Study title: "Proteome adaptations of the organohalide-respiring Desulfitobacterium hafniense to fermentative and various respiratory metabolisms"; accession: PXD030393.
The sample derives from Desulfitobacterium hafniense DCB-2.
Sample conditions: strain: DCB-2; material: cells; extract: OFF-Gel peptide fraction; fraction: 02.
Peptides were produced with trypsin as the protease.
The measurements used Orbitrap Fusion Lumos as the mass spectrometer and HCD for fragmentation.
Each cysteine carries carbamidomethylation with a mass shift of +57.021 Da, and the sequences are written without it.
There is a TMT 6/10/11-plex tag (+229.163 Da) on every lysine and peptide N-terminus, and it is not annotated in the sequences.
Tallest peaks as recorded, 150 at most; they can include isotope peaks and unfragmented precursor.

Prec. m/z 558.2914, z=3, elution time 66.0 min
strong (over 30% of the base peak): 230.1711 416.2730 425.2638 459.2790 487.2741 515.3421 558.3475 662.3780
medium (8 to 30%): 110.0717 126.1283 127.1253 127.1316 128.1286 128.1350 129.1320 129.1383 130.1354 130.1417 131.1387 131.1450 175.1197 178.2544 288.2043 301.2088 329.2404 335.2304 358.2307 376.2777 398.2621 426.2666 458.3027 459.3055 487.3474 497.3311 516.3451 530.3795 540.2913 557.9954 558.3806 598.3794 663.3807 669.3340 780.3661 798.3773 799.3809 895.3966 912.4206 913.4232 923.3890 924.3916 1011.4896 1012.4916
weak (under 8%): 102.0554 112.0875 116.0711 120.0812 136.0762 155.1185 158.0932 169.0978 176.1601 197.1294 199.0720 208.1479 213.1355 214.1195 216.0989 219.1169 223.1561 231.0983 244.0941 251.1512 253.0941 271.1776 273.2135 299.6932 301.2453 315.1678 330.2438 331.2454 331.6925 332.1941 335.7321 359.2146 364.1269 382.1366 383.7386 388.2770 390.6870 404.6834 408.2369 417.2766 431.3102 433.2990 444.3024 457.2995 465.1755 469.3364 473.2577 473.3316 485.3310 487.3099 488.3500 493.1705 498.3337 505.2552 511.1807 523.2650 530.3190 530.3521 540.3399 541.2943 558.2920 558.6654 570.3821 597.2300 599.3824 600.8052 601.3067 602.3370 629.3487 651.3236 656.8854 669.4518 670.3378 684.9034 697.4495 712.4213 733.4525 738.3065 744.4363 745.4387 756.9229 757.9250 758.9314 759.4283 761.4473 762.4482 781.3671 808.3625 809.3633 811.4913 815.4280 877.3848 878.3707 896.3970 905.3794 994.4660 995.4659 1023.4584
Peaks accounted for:
ion	m/z
y1	175.12
y2	288.20
y3	425.26
y3++	213.14
y4	540.29
y5	669.33
y6	798.38
y7	912.42
y8	1011.49
b1	329.24
b2	416.27
b3	515.34
b4	662.38
b5	761.45
y1-NH3	158.09
y2-NH3	271.18
y3-NH3	408.24
y4-NH3	523.27
y5-H2O	651.32
y6-H2O	780.37
y6-H2O++	390.69
y7-NH3	895.40
y8-NH3	994.47
b2-H2O	398.26
b3-H2O	497.33
b4-CH4SO	598.38
b5-CH4SO	697.45
b6-CH4SO	811.49
a1	301.25
a2	388.28
a3	487.35
a5	733.45
precursor+++	558.29
int(VN)	214.12
int(NE-CO)	216.10
int(HL-CO)	223.16
int(NE)	244.09
int(HL)	251.15
int(DH)	253.09
int(EDH-H2O)	364.13
int(EDH)	382.14
int(EEDH)	511.18
imm. E	102.06
imm. H	110.07
imm. R-NH3	112.09
tag ion	230.17
tag reporter	126.13
tag reporter	127.13
tag reporter	127.13
tag reporter	128.13
tag reporter	128.14
tag reporter	129.13
tag reporter	129.14
tag reporter	130.14
tag reporter	130.14
tag reporter	131.14
tag reporter	131.15
b1 M+1	330.24
b2 M+1	417.28
y3 M+1	426.27
a3 M+1	488.35
b3-H2O M+1	498.33
b3 M+1	516.35
y4 M+1	541.29
b4-CH4SO M+1	599.38
b4 M+1	663.38
y5 M+1	670.34
b5 M+1	762.45
y6-H2O M+1	781.37
y6 M+1	799.38
y7-NH3 M+1	896.40
y7 M+1	913.42
y8-NH3 M+1	995.47
y8 M+1	1012.49
Peptide matches:
1. VSVM[Oxidation]VNEEDHLR [0.99]
Mods: oxidation on M4
Mass error: +4.2 ppm
Explained intensity: 64%
Backbone bonds with an ion: 11 of 11
Source protein: Protein-arginine kinase (mcsB, B8G1T2)
Residues: 112-123
Residues the ladder does not order: none